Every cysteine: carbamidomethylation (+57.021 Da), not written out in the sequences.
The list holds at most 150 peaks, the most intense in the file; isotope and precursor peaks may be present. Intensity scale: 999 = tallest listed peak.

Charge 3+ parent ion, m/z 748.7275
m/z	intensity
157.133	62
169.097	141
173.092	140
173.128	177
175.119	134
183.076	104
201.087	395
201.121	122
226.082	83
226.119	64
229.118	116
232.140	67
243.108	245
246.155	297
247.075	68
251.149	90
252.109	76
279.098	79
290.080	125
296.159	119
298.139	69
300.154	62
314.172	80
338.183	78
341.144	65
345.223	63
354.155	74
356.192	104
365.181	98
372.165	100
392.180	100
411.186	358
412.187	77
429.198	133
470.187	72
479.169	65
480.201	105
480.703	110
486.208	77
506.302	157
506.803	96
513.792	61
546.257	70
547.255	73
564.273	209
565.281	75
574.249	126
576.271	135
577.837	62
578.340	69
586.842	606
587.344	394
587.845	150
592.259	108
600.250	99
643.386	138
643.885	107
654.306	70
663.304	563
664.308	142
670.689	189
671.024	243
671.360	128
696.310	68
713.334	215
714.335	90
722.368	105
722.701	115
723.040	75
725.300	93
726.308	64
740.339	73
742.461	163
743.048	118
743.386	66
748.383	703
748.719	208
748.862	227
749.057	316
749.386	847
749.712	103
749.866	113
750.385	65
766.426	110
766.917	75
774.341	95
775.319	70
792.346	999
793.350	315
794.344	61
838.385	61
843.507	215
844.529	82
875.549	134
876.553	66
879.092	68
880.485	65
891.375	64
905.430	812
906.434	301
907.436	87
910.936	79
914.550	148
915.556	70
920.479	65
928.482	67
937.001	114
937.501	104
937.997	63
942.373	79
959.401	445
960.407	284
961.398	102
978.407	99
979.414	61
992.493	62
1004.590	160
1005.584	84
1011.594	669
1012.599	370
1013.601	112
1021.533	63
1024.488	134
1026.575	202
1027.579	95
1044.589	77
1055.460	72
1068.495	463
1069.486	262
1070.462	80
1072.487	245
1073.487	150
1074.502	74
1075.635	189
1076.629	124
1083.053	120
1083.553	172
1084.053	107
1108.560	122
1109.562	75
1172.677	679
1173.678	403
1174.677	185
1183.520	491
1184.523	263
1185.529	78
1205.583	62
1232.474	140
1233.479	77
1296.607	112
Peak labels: y10 = 1172.677, y10 2+ = 586.842, b8 = 959.401, y10 isotope = 1173.678, y10 2+ isotope = 587.344, prec 3+ isotope = 749.057, b8 isotope = 960.407, b9 = 1072.487, y17 3+ isotope = 671.024, b6 = 713.334, prec 3+ = 748.719, y17 3+ = 670.689, y10 2nd isotope = 1174.677, y8 = 1004.590, b9 isotope = 1073.487, y10 2+ 2nd isotope = 587.845, y11 2+ = 643.386, b10-H2O 2+ = 576.271, y7 = 875.549, y17 3+ 2nd isotope = 671.360, prec-NH3 3+ = 743.048, y16 2+ = 937.001, b8 2+ isotope = 480.703, y11 2+ isotope = 643.885, b8 2+ = 480.201, y16 2+ isotope = 937.501, b3 = 372.165, b5 = 600.250, b6 isotope = 714.335, b8-NH3 = 942.373, b4 = 486.208, b3-H2O = 354.155, b9-NH3 = 1055.460, y10-H2O 2+ isotope = 578.340, internal-PAE = 298.139, b6-NH3 = 696.310, y16-NH3 2+ = 928.482, y7 isotope = 876.553, prec-NH3 3+ isotope = 743.386, y16 2+ 2nd isotope = 937.997, y10-H2O 2+ = 577.837
Plausible peptides:
  FSHNNIMDIPAESFRPLKK (99%)
Mods: none
Molecular formula: C101H158N28O28S
Theoretical neutral mass: 2243.1521 Da
Bond coverage: 9 of 18
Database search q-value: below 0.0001
Measured neutral mass: 2243.161 Da
Residues whose order the peaks leave open: F1-S2, M7-D8, P10-A11, S13-K19
Another precursor seems to contribute: IHPCEQGSCYPATGNLLIGR, 3+, precursor 748.37. Ions: y1 = 175.119, y2 = 232.140, b2 = 251.149, y3 = 345.223, y7 = 742.461, y8 = 843.507, y10 = 1011.594, b10 = 1232.474

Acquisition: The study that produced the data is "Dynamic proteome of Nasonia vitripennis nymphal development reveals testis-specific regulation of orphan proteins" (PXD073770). The sample material stems from Nasonia vitripennis. The proteins underwent trypsin digestion. Mass spectrometer: Q Exactive HF.